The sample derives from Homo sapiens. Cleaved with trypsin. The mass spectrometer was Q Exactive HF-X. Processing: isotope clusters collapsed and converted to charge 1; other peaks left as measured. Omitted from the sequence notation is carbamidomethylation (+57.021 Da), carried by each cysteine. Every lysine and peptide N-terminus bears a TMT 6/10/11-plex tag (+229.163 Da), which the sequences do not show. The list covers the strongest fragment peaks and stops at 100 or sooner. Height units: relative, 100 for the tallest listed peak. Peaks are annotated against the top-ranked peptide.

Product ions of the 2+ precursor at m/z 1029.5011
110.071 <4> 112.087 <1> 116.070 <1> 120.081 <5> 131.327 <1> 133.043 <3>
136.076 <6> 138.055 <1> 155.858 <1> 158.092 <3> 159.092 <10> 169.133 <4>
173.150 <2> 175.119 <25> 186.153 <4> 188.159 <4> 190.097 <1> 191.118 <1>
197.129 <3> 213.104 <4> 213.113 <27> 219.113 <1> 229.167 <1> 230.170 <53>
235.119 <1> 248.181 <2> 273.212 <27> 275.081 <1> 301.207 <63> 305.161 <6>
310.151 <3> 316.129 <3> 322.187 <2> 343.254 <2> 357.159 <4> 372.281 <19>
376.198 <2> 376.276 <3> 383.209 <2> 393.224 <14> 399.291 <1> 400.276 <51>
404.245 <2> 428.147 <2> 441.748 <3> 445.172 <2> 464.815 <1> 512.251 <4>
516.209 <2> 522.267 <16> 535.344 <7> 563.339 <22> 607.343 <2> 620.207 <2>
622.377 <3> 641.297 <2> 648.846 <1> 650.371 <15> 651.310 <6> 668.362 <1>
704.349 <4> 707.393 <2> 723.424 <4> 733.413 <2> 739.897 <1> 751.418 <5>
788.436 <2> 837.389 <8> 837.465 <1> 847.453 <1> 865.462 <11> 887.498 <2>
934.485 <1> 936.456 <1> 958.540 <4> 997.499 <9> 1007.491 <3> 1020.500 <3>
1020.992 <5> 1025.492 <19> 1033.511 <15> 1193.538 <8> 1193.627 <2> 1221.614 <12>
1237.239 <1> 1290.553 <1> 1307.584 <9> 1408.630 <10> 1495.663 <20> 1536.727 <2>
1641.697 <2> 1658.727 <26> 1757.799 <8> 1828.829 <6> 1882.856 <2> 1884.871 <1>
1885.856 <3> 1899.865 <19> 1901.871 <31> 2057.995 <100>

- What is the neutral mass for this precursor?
  The neutral mass is 2056.988 Da, from (m/z − 1.00728) × 2.

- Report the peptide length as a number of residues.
  15 residues in total.

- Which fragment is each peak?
  175.119: y1 +R, 322.187: y2 +F, 393.224: y3 +A, 522.267: y4 +E, 651.310: y5 +E, 837.389: y6 +W, 936.456: y7 +V, 1033.511: y8 +P, 1193.538: y9 +C, 1307.584: y10 +N, 1408.630: y11 +T, 1495.663: y12 +S, 1658.727: y13 +Y, 1757.799: y14 +V, 301.207: b1 +A, 400.276: b2 +V, 563.339: b3 +Y, 650.371: b4 +S, 751.418: b5 +T, 865.462: b6 +N, 1025.492: b7 +C, 1221.614: b9 +PV, 1536.727: b11 +WE, 158.092: y1-NH3, 305.161: y2-NH3, 376.198: y3-NH3, 1290.553: y10-NH3, 1641.697: y13-NH3, 733.413: b5-H2O, 847.453: b6-H2O, 273.212: a1, 372.281: a2, 535.344: a3, 622.377: a4, 723.424: a5, 837.465: a6, 997.499: a7, 1020.500: p-H2O(2+), 1020.992: p-NH3(2+), 2057.995: p, 169.133: int PV-CO, 191.118: int AF-CO, 197.129: int PV, 219.113: int AF, 275.081: int NC, 316.129: int WE, 357.159: int CPV, 383.209: int PVW, 445.172: int WEE, 512.251: int PVWE, 516.209: int WEEA, 641.297: int PVWEE, 112.087: imm R-NH3, 120.081: imm F, 133.043: imm C(cam), 136.076: imm Y, 159.092: imm W, 230.170: tag ion

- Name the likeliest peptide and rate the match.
  AVYSTNCPVWEEAFR 99%